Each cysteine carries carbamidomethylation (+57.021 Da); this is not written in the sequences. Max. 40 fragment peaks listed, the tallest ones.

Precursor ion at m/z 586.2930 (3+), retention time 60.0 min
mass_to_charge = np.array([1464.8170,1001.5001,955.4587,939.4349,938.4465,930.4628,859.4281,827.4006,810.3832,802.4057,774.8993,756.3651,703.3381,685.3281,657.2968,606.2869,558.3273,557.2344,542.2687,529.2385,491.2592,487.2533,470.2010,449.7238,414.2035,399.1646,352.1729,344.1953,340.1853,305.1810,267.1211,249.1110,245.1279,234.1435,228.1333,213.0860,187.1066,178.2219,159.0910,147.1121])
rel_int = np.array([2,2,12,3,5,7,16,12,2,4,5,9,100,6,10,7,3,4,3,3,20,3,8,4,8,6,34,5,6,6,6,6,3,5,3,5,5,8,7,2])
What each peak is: y1 +K 147.1121, y2 +S 234.1435, y3 +A 305.1810, y4 +W 491.2592, y5 +D 606.2869, y6 +P 703.3381, y6++ 352.1729, y7 +V 802.4057, y8 +G 859.4281, y9 +A 930.4628, y10 +A 1001.5001, b5 542.2687, b6 +D 657.2968, b7 +V 756.3651, b8 +A 827.4006, b10 +AG 955.4587, y6-H2O 685.3281, int. PD 213.0860, int. NI 228.1333, int. PDW 399.1646, int. PDWA 470.2010, int. WNID 529.2385, int. PDWAS 557.2344, immonium W 159.0910
ID: AGWNIDVAAGVPDWASK, probability 0.99
Precursor error: -0.5 ppm | Explained intensity: 80% | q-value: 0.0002 | Species: Mycolicibacterium smegmatis | Observed mass: 1755.857 Da

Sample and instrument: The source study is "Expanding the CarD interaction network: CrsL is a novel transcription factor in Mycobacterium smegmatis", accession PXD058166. Derived from Mycolicibacterium smegmatis. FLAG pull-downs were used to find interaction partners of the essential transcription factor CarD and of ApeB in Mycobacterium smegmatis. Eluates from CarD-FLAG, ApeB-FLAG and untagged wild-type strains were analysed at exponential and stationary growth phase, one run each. Experimental condition: material: cells; genotype: CarD-FLAG; treatment: anhydrotetracycline induction; dose: 1 ng/mL anhydrotetracycline; time: exponential phase (6 h); medium: Middlebrook 7H9 with 0.2% glycerol and 0.05% Tween 80; extract: anti-FLAG immunoprecipitation eluate. Cleaved with trypsin. Precursors were fragmented using HCD; instrument: Orbitrap Fusion Lumos.